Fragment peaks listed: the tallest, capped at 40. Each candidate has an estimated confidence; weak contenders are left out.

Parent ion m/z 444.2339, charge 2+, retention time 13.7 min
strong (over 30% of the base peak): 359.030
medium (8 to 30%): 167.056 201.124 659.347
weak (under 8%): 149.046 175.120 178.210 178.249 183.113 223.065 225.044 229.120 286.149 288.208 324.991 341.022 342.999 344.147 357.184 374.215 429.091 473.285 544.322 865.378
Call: DLDAVAQR
Certainty: very strong, 99%
Error: +2.7 ppm; Explained intensity: 27%; Bond coverage: 5 of 7; Protein match: Uncharacterized protein (I4F81_008824, A0ACC3C8N0); Residues: 53-60; Stretches of unproven order: D1-L2, A6-Q7
Assigned peaks:
201.124 a2
659.347 y6
544.322 y5
374.215 y3
473.285 y4
344.147 b3
229.120 b2
175.120 y1
286.149 y2-NH3

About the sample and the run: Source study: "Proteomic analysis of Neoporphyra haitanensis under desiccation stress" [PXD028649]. The biological material was derived from Pyropia haitanensis. The study asks how the intertidal red alga Neoporphyra haitanensis responds at the protein level to desiccation and rehydration cycling. Thalli were air-dried to set relative water contents and then rehydrated. These runs compare fully hydrated thalli with thalli dried to 5% relative water content, using label-free proteomics. Recorded for this sample: material: thalli; treatment: hydrated (control). Enzyme used for proteolysis: trypsin. Measured on Orbitrap Fusion Lumos (HCD).